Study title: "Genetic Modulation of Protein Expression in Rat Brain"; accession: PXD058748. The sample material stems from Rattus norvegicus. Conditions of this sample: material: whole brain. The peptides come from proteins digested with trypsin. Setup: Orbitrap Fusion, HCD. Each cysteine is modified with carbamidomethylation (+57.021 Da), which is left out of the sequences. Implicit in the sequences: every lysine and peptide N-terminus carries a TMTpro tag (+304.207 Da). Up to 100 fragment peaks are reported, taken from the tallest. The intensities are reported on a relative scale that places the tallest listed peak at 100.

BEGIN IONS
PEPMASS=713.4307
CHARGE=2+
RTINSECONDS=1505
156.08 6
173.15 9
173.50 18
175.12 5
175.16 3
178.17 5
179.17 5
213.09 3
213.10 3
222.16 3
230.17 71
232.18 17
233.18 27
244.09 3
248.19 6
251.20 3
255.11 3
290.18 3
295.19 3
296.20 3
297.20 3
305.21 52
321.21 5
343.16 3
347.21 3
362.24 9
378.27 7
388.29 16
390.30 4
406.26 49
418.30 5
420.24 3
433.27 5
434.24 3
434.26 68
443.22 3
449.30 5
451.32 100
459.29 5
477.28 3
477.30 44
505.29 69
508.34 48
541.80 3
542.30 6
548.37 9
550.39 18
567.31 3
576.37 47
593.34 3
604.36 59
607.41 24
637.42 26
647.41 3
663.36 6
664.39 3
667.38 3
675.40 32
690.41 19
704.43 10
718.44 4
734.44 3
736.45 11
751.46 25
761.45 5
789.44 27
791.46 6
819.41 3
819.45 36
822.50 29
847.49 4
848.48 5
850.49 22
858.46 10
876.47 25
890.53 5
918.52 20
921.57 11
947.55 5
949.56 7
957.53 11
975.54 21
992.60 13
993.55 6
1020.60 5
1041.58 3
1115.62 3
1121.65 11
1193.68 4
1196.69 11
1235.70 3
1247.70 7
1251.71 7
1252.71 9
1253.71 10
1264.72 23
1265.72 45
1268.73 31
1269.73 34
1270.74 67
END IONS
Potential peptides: {"EAVANSVK": "confident"}
Calculated mass: 1424.8484 Da | Error: -1.1 ppm | Bond coverage: 7 of 7 | Neutral mass: 1424.847 Da | Order not fixed by the main ion series: none
Annotation: whole tag 305.21, a1 406.26, b1 434.26, y1 451.32, a2 477.30, b2 505.29, y2 550.39, a3 576.37, b3 604.36, y3 637.42, a4 647.41, b4 675.40, precursor-H2O++ 704.43, y4-NH3 734.44, y4 751.46, a5 761.45, b5 789.44, y5 822.50, a6 848.48, b6-H2O 858.46, b6 876.47, y6 921.57, a7 947.55, b7-H2O 957.53, b7 975.54, y7 992.60